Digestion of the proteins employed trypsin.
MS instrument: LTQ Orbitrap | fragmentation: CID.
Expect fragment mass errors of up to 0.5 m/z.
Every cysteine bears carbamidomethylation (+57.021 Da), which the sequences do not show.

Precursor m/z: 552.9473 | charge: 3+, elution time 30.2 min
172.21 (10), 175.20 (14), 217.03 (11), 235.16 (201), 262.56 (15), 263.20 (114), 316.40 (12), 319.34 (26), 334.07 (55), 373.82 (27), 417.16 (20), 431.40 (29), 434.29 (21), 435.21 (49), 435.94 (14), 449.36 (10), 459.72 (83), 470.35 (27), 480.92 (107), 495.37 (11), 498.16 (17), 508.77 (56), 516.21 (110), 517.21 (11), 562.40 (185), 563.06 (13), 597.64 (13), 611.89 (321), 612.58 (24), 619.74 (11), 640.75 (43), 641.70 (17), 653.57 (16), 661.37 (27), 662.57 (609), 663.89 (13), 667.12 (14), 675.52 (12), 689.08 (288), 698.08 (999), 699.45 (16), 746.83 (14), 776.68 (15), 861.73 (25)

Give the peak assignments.
* 319.34 = y3 +SGR
* 434.29 = y4 +D
* 562.40 = y5 +K
* 373.82 = y7²⁺ +AI
* 861.73 = y8 +D
* 431.40 = y8²⁺
* 480.92 = y9²⁺ +V
* 611.89 = y11²⁺ +VY
* 662.57 = y12²⁺ +T
* 698.08 = y13²⁺ +A
* 263.20 = b2 +DF
* 334.07 = b3 +A
* 435.21 = b4 +T
* 689.08 = y13-H2O²⁺
* 459.72 = y13-H2O³⁺
* 516.21 = b5-H2O
* 235.16 = a2
* 517.21 = b5-H2O iso1

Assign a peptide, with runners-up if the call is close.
{"DFATVYVDAIKDSGR": "99%"}

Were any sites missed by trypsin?
Count: 1. Location: after K11.